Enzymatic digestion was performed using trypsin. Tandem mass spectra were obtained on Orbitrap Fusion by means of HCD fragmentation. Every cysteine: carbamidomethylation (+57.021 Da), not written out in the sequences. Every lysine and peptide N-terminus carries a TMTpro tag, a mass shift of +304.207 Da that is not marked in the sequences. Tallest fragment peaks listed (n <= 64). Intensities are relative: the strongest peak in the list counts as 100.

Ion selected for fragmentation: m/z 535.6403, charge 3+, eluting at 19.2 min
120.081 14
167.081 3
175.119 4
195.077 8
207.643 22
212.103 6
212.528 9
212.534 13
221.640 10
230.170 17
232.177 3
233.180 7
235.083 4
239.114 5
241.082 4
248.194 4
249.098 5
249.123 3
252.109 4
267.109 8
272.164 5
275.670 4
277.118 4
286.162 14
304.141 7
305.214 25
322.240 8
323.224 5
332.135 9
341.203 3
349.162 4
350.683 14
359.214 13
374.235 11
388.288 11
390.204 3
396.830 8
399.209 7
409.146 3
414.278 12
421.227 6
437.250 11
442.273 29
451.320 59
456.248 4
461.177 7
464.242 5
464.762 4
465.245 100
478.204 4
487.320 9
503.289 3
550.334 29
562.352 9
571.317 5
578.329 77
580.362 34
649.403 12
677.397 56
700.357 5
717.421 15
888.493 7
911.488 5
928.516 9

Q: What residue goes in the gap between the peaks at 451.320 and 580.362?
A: The residue matching the gap of 129.042 is glutamate (E), residue mass 129.043.

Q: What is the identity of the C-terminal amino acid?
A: Lysine, i.e. K.

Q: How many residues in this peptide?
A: 8 residues long.

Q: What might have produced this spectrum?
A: CIVPNHEK (99%)

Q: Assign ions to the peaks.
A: {"212.103": "internal PN", "239.114": "internal HE-CO", "249.098": "internal HE-H2O", "252.109": "internal NH", "267.109": "internal HE", "305.214": "cleaved tag", "349.162": "internal PNH", "359.214": "y3++", "437.250": "a1", "451.320": "y1", "456.248": "y5-NH3++", "464.762": "y5++", "465.245": "b1", "478.204": "internal PNHE", "550.334": "a2", "562.352": "y2-H2O", "578.329": "b2", "580.362": "y2", "649.403": "a3", "677.397": "b3", "717.421": "y3", "888.493": "b5", "911.488": "y5-NH3", "928.516": "y5"}

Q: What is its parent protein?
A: Myosin heavy chain 14 (Myh14, A0A8I6A9A3), residues 740 to 747.

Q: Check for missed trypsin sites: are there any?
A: No missed cleavages.

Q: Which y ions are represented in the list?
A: y1, y2, y3 and y5.

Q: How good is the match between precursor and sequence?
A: We calculate m/z 535.6407, so the error is -0.7 ppm.